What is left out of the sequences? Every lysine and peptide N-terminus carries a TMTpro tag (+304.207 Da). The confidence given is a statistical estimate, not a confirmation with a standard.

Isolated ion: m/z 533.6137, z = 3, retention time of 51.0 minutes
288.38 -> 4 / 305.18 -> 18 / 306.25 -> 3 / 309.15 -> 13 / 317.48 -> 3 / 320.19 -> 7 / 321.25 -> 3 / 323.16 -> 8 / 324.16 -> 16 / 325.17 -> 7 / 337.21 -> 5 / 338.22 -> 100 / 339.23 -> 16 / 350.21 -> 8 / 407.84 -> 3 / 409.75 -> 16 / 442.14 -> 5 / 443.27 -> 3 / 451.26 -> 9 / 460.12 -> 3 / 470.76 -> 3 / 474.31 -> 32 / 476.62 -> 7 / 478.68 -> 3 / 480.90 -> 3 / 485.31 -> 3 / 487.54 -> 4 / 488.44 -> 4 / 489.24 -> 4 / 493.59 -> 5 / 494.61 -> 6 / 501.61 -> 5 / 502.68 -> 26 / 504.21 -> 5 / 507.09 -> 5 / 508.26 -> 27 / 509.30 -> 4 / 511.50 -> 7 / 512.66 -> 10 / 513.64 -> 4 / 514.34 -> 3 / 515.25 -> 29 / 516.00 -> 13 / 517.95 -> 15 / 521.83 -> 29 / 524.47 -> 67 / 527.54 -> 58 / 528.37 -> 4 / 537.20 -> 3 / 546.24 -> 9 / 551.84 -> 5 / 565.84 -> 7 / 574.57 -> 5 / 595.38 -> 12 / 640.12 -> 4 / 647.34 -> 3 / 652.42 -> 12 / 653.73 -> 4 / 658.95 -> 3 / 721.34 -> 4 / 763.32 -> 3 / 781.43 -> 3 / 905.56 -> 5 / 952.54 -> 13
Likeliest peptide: HSSSDEGSGK
P(correct): 0.99
Mods: only the fixed ones | Elemental formula: C53[13C]14H109N15[15N]4O25 | Precursor mass error: -0.0 ppm | Taxon: Mus musculus | Neutral mass: 1597.819 Da
Annotation:
451.26,y1
508.26,y2
595.38,y3
652.42,y4
781.43,y5
442.14,b1
309.15,b3^2
409.75,b5^2
474.31,b6^2
502.68,b7^2
546.24,b8^2
527.54,prec-18^3
509.30,y2 isotope

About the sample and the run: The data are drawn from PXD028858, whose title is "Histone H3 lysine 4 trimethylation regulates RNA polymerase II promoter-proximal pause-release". The material is from Mus musculus. Experimental condition: strain: E14 embryonic stem cells, DPY30-mAID; material: cells; extract: immunoprecipitate; mixed conditions: vehicle (DMSO) 0 h and auxin 8 h; anti-RNA polymerase II and IgG control pull-downs. Digestion: trypsin. These are CID spectra acquired on Orbitrap Fusion Lumos. Fragments were measured at unit resolution, so match them within 0.5 m/z.